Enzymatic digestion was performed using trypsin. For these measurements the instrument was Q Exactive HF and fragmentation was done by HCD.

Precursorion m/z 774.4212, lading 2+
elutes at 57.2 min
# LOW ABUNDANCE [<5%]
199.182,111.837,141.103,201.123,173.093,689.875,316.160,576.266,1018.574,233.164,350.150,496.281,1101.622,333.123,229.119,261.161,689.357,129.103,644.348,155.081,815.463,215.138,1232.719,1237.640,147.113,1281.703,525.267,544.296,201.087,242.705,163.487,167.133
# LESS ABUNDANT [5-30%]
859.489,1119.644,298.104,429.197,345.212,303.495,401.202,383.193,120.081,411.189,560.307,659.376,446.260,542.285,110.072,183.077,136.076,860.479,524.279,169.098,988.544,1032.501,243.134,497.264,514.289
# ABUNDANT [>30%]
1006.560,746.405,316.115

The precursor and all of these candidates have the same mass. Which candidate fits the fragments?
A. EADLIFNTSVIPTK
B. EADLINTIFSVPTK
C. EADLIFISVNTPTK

EADLIFISVNTPTK (C). b and y ions matched: 11 for A, 9 for B and 16 for C.

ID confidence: 99%
Peak assignments: Imm-F 120.081, y(1)-H2O 129.103, y(1) 147.113, a(2) 173.093, b(2)-H2O 183.077, b(2) 201.087, internal IS 201.123, internal DL 229.119, internal IF-CO 233.164, internal IF 261.161, b(3)-H2O 298.104, b(3) 316.115, y(3) 345.212, a(4) 401.202, b(4)-H2O 411.189, b(4) 429.197, y(4) 446.260, a(5) 514.289, b(5)-H2O 524.279, b(5) 542.285, y(5) 560.307, y(6) 659.376, b(6) 689.357, y(7) 746.405, y(8) 859.489, b(9) 988.544, y(9) 1006.560, y(10)-H2O 1101.622, y(10) 1119.644, y(11) 1232.719